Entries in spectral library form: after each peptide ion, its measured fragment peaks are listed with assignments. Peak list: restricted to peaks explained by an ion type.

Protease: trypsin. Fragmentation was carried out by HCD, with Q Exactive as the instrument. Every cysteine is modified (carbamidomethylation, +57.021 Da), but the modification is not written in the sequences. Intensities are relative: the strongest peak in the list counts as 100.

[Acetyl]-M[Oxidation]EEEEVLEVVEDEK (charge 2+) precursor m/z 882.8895
190.053: 100% [b1]
960.490: 86% [y8]
847.405: 59% [y7]
259.093: 58% [internal-EE]
706.225: 58% [b5]
619.295: 57% [y5]
388.136: 47% [internal-EEE]
520.226: 47% [y4]
718.363: 43% [y6]
448.139: 42% [b3]
1059.559: 38% [y9]
319.096: 38% [b2]
1188.600: 36% [y10]
1317.647: 34% [y11]
805.292: 32% [b6]
577.182: 32% [b4]
391.183: 29% [y3]
276.156: 22% [y2]
241.082: 22% [internal-EE-H2O]
517.177: 21% [internal-EEEE]
370.125: 19% [internal-EEE-H2O]
147.113: 16% [y1]
1575.719: 13% [y13]
1446.696: 12% [y12]
255.097: 11% [b2-CH4SO]
129.102: 11% [y1-H2O]
358.162: 10% [internal-EEV]
502.214: 10% [y4-H2O]
258.146: 10% [y2-H2O]
342.203: 9% [internal-EVL]
829.399: 8% [y7-H2O]
231.097: 8% [internal-EE-CO]
688.210: 8% [b5-H2O]
162.059: 8% [a1]
1299.640: 7% [y11-H2O]
420.146: 7% [a3]
130.087: 7% [y1-NH3]
229.119: 6% [internal-EV]
102.056: 6% [immonium E]
243.135: 6% [internal-LE]
850.891: 6% [parent-CH4SO^2]
559.174: 6% [b4-H2O]
1170.587: 5% [y10-H2O]
384.142: 5% [b3-CH4SO]
787.280: 5% [b6-H2O]
441.271: 4% [internal-VLEV]
642.226: 4% [b5-CH4SO]
1557.709: 4% [y13-H2O]
213.160: 4% [internal-VL]
471.247: 4% [internal-EEVL]
185.165: 2% [internal-VL-CO]
344.148: 2% [internal-VED]
201.124: 2% [internal-EV-CO]
Estimated probability: 0.99

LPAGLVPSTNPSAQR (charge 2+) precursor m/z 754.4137
957.476: 100% [y9]
339.203: 23% [b4]
438.273: 21% [internal-PAGLV]
1056.549: 18% [y10]
551.356: 15% [b6]
452.288: 13% [b5]
424.293: 11% [a5]
523.360: 11% [a6]
1297.695: 8% [y13]
1226.644: 7% [y12]
311.209: 7% [a4]
211.144: 6% [b2]
183.149: 5% [a2]
226.120: 5% [internal-PAG]
175.120: 3% [y1]
558.303: 3% [y5]
860.425: 3% [y8]
479.243: 3% [y9^2]
1169.634: 2% [y11]
697.872: 2% [y14^2]
282.181: 2% [b3]
169.097: 1% [internal-PA]
101.071: 1% [immonium Q]
242.151: 1% [internal-AGL]
773.381: 1% [y7]
939.467: 1% [y9-H2O]
Estimated probability: 0.99

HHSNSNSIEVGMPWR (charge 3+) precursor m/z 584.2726
646.312: 100% [y5]
874.424: 83% [y7]
745.381: 49% [y6]
382.658: 45% [b7^2]
764.306: 45% [b7]
373.653: 44% [b7-H2O^2]
458.252: 38% [y3]
110.072: 36% [immonium H]
175.119: 22% [y1]
275.126: 18% [b2]
441.226: 18% [y3-NH3]
1006.438: 17% [b9]
589.290: 16% [y4]
339.140: 15% [b6^2]
201.123: 14% [internal-SI]
677.274: 13% [b6]
225.098: 13% [internal-HS]
173.128: 11% [internal-SI-CO]
102.055: 11% [immonium E]
503.723: 11% [b9^2]
856.415: 11% [y7-H2O]
877.389: 9% [b8]
229.629: 9% [y3^2]
183.113: 8% [internal-SI-H2O]
859.377: 8% [b8-H2O]
104.053: 7% [immonium M]
430.195: 7% [b8-H2O^2]
659.268: 6% [b6-H2O]
284.139: 6% [internal-PW]
330.134: 6% [b6-H2O^2]
159.092: 4% [immonium W]
563.233: 3% [b5]
535.240: 3% [a5]
849.400: 3% [a8]
Estimated probability: 0.99

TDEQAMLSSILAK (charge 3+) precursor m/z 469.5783
618.383: 100% [y6]
104.053: 71% [immonium M]
545.222: 61% [b5]
731.466: 58% [y7]
331.236: 39% [y3]
147.113: 38% [y1]
218.151: 34% [y2]
129.103: 27% [y1-H2O]
201.124: 26% [y2-NH3]
101.072: 26% [immonium Q]
217.082: 25% [b2]
270.145: 23% [internal-LSS-H2O]
130.087: 22% [y1-NH3]
531.349: 22% [y5]
676.260: 19% [b6]
288.155: 18% [internal-LSS]
474.186: 17% [b4]
527.213: 15% [b5-H2O]
346.125: 14% [b3]
401.238: 8% [internal-LSSI]
373.135: 8% [internal-DEQ]
444.317: 8% [y4]
528.200: 8% [b5-NH3]
200.139: 7% [y2-H2O]
240.098: 6% [internal-EQ-H2O]
258.109: 6% [internal-EQ]
189.087: 6% [a2]
199.180: 6% [internal-IL-CO]
227.176: 5% [internal-IL]
185.130: 5% [internal-LA]
444.172: 5% [internal-DEQA]
102.056: 5% [immonium E]
658.251: 5% [b6-H2O]
713.448: 4% [y7-H2O]
245.078: 4% [internal-DE]
456.169: 4% [b4-H2O]
157.133: 4% [internal-LA-CO]
199.074: 3% [b2-H2O]
Estimated probability: 0.99

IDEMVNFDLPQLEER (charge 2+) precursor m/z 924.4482
1260.626: 100% [y10]
771.401: 89% [y6]
358.162: 81% [b3]
999.513: 60% [y8]
884.489: 54% [y7]
1146.585: 39% [y9]
120.081: 39% [immonium F]
229.118: 36% [b2]
1359.689: 34% [y11]
175.118: 33% [y1]
376.116: 29% [internal-DEM]
489.197: 24% [b4]
201.123: 20% [a2]
101.071: 20% [immonium Q]
475.188: 20% [internal-DEMV]
245.076: 11% [internal-DE]
304.160: 8% [y2]
262.121: 8% [internal-NF]
964.415: 8% [b8]
433.202: 7% [y3]
261.091: 7% [internal-EM]
104.053: 6% [immonium M]
226.118: 5% [internal-PQ]
Estimated probability: 0.99